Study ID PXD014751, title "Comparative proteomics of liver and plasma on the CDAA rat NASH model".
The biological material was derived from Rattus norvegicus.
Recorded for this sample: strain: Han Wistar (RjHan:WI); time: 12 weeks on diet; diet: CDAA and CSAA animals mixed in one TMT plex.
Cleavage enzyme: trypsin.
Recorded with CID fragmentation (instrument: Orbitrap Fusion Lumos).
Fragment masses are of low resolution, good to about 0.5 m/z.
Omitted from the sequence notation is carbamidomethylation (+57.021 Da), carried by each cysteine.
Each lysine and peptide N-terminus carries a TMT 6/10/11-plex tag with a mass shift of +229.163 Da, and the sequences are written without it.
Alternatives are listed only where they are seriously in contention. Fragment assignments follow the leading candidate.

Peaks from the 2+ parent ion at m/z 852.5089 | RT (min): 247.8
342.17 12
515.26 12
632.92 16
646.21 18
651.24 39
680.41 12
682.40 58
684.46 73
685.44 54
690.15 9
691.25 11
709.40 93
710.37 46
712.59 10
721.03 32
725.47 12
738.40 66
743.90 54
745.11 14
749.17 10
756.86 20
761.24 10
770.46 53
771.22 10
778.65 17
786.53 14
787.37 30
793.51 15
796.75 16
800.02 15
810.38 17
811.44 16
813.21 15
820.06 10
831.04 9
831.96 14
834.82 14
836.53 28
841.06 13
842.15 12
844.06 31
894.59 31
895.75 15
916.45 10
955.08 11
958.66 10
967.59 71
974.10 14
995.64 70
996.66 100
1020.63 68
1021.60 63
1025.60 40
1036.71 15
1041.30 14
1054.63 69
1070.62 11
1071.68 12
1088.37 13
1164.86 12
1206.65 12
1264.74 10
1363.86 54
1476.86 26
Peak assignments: 515.26 = y5+, 684.46 = b4+, 709.40 = y7+, 710.37 = y7+ 13C, 810.38 = y8+, 894.59 = b6+, 895.75 = b6+ 13C, 995.64 = b7+, 1020.63 = y10+
What it could be:
* DLLLPITPPATNPL, favoured